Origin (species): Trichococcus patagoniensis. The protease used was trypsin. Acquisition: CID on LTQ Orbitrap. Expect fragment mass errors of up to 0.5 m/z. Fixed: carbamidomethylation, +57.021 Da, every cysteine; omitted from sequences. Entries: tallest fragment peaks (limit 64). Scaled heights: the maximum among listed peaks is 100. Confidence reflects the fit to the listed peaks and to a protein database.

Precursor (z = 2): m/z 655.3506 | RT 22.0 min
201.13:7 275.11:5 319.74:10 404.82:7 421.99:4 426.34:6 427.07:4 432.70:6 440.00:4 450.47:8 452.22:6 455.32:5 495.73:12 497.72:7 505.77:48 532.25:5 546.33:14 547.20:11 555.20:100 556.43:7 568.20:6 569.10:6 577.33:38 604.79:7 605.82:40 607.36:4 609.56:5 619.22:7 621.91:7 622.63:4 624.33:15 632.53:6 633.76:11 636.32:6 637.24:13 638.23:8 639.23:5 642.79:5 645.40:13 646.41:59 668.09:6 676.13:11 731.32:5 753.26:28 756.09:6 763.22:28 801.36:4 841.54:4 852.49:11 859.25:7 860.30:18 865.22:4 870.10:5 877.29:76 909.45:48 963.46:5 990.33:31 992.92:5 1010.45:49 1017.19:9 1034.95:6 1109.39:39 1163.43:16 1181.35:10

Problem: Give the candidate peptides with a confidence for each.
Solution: VGYINSGSWAKK (prob. 99%)

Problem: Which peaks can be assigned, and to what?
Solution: 275.11 (y2), 495.73 (y9^2+), 532.25 (y4), 577.33 (y10^2+), 605.82 (y11^2+), 619.22 (y5), 646.41 (prec-18^2+), 676.13 (y6), 763.22 (y7), 859.25 (y8-18), 860.30 (y8-17), 877.29 (y8), 990.33 (y9), 1017.19 (b10-18), 1163.43 (b11)

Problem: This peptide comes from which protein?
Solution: Phosphoserine aminotransferase (serC, A0A2T5IN74), residues 93 to 104.

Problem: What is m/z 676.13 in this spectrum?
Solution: m/z 676.13 is assigned as y6, that is, the last 6 residues (GSWAKK), charge 1+.

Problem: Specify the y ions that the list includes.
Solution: y2, y4, y5, y6, y7, y8, y9, y10 and y11.

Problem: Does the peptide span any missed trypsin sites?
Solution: The count is 1, after K11.